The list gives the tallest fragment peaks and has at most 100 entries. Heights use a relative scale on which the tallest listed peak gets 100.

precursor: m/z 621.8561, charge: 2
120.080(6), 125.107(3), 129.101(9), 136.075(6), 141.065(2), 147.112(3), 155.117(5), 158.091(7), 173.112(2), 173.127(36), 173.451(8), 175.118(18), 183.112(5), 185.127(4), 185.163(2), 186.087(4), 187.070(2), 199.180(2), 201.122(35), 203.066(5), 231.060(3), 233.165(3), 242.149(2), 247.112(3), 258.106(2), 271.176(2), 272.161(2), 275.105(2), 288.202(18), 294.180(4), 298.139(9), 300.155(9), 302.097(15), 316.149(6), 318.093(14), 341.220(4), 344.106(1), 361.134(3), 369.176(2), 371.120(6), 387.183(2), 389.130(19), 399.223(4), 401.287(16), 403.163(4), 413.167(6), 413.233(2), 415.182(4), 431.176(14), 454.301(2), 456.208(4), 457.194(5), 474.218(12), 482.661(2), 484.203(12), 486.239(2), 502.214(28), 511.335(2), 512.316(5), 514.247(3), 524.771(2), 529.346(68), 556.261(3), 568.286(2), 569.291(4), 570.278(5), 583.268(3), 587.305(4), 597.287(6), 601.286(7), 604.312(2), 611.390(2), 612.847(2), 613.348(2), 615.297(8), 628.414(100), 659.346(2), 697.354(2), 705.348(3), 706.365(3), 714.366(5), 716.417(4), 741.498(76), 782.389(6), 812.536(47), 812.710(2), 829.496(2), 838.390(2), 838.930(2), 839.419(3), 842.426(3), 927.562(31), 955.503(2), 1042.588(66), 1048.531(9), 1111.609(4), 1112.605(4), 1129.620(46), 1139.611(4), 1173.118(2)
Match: LSDDALVQIIR
Confidence: 0.99
PTMs: none | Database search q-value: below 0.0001 | Organism: [Clostridium] asparagiforme
Matched peaks: y5+ 628.41 | y6+ 741.50 | y4+ 529.35 | y9+ 1042.59 | y7+ 812.54 | y10+ 1129.62 | a2+ 173.13 | b2+ 201.12 | y8+ 927.56 | b5+ 502.21 | internal-SDDA 389.13 | y1+ 175.12 | y2+ 288.20 | y3+ 401.29 | internal-DDA 302.10 | internal-SDD 318.09 | b4+ 431.18 | b5-H2O+ 484.20 | a5+ 474.22 | b3-H2O+ 298.14 | internal-DAL 300.16 | b6+ 615.30 | y1-NH3+ 158.09 | b6-H2O+ 597.29 | b3+ 316.15 | b4-H2O+ 413.17 | internal-SD 203.07 | b2-H2O+ 183.11 | y4-NH3+ 512.32 | b7+ 714.37 | y10-H2O+ 13C 1112.61 | internal-DDAL 415.18 | a6+ 587.31 | y10-H2O+ 1111.61 | internal-AL 185.13 | internal-DALV 399.22 | internal-LVQ 341.22 | b8+ 842.43 | internal-DD 231.06 | y4-H2O+ 511.34 | internal-DA 187.07 | precursor-NH3++ 613.35 | internal-QI 242.15 | b9+ 955.50 | y2-NH3+ 271.18 | internal-LVQI 454.30 | y5-NH3+ 611.39 | precursor-H2O++ 612.85

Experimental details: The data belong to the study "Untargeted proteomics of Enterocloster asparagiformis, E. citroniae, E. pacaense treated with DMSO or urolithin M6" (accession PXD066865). The proteins had been digested by trypsin. The experiment used Orbitrap Fusion as its mass spectrometer.